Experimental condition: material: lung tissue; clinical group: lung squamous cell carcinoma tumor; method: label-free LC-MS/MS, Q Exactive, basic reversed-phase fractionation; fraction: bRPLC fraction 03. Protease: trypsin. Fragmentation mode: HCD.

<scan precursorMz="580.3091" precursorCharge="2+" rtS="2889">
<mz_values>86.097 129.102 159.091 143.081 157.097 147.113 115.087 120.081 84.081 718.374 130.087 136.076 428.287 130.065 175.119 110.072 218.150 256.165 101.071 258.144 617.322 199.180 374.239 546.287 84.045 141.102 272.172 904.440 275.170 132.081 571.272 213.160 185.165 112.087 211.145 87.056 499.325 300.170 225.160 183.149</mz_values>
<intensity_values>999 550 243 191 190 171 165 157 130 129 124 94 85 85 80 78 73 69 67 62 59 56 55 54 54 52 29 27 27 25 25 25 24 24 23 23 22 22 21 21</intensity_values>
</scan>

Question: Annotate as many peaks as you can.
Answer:
147.113 → y1
275.170 → y2
374.239 → y3
546.287 → y5
617.322 → y6
718.374 → y7
143.081 → b1
256.165 → b2
129.102 → y1-H2O
130.087 → y1-NH3
258.144 → y2-NH3
115.087 → a1
300.170 → internal IW
84.045 → Q-NH3 immonium
84.081 → K-NH3 immonium
86.097 → L/I immonium
101.071 → Q immonium
159.091 → W immonium

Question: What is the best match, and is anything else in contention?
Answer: (+43.01)-VIWTAGDVQK
Confidence in the match: 99%

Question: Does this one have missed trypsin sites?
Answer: None present.

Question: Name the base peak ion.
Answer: Peak at m/z 86.097, assigned L/I immonium: the immonium ion of leucine or isoleucine.

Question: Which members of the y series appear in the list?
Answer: y1, y2, y3, y5, y6 and y7.

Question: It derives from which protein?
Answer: Geranylgeranyl transferase type-2 subunit alpha (RABGGTA, Q92696), residues 320 to 329.